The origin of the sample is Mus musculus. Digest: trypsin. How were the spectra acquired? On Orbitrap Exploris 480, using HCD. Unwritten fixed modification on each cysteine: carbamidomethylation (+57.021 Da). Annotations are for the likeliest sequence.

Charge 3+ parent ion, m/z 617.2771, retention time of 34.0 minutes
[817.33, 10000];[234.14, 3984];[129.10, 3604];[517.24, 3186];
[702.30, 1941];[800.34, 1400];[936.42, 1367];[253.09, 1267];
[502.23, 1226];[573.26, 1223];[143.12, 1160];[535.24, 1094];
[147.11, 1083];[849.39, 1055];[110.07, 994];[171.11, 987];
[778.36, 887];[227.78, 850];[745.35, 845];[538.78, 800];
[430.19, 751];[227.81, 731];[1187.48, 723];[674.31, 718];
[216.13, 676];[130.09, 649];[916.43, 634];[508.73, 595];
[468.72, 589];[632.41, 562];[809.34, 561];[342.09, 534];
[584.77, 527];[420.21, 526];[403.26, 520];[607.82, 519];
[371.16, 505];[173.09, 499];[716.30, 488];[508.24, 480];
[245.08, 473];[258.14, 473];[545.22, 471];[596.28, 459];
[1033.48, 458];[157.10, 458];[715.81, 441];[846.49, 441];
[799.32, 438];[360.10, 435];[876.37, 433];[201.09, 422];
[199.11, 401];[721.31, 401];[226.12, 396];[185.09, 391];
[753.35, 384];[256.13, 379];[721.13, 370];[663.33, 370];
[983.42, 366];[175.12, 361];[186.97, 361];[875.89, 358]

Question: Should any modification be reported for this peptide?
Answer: No, there is none to report.

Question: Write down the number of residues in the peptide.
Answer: 17 residues.

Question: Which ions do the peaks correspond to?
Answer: 129.10 -> y(1)-H2O+, 130.09 -> y(1)-NH3+, 147.11 -> y(1)+, 157.10 -> internal-PS-CO, 185.09 -> internal-PS, 216.13 -> y(2)-H2O+, 234.14 -> y(2)+, 245.08 -> internal-ED, 371.16 -> internal-DPSA, 420.21 -> y(4)+, 430.19 -> internal-ADKD, 468.72 -> y(9)++, 502.23 -> b(4)+, 508.24 -> y(10)-H2O++, 508.73 -> y(10)-NH3++, 517.24 -> y(10)++, 535.24 -> y(5)+, 573.26 -> b(5)+, 663.33 -> y(6)+, 674.31 -> a(6)+, 702.30 -> b(6)+, 715.81 -> b(13)++, 716.30 -> b(13)++ isotope, 778.36 -> y(7)+, 799.32 -> b(7)-H2O+, 817.33 -> b(7)+, 849.39 -> y(8)+, 936.42 -> y(9)+, 983.42 -> b(9)-H2O+, 1033.48 -> y(10)+, 1187.48 -> b(11)+

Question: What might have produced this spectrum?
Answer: SREEAEDPSADKDADSK
Probability: 0.90
Lower-ranked matches: n/a

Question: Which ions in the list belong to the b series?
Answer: b4, b5, b6, b7, b11 and b13.